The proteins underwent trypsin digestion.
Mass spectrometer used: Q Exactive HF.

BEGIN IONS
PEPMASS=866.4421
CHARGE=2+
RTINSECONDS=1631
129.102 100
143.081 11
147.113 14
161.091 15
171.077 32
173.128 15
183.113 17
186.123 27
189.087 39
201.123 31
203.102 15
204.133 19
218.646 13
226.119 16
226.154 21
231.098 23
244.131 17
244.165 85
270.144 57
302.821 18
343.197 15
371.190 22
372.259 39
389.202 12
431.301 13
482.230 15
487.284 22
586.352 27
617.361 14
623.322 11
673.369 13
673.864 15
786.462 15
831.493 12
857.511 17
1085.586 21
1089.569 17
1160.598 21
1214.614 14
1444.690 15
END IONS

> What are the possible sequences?
  STVTEENNASIVDKPK, 99%

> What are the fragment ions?
m/z 129.102: y1-18
m/z 147.113: y1
m/z 161.091: a2
m/z 171.077: b2-18
m/z 173.128: int(TV-28)
m/z 183.113: int(TV-18)
m/z 189.087: b2
m/z 201.123: int(TV)
m/z 203.102: int(TE-28)
m/z 226.154: y2-18
m/z 231.098: int(TE)
m/z 244.165: y2
m/z 270.144: b3-18
m/z 343.197: int(VDK)
m/z 371.190: b4-18
m/z 372.259: y3
m/z 389.202: b4
m/z 487.284: y4
m/z 586.352: y5
m/z 786.462: y7
m/z 857.511: y8
m/z 1085.586: y10
m/z 1214.614: y11

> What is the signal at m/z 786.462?
m/z 786.462 corresponds to y7, i.e. the last 7 residues (SIVDKPK), charge 1+.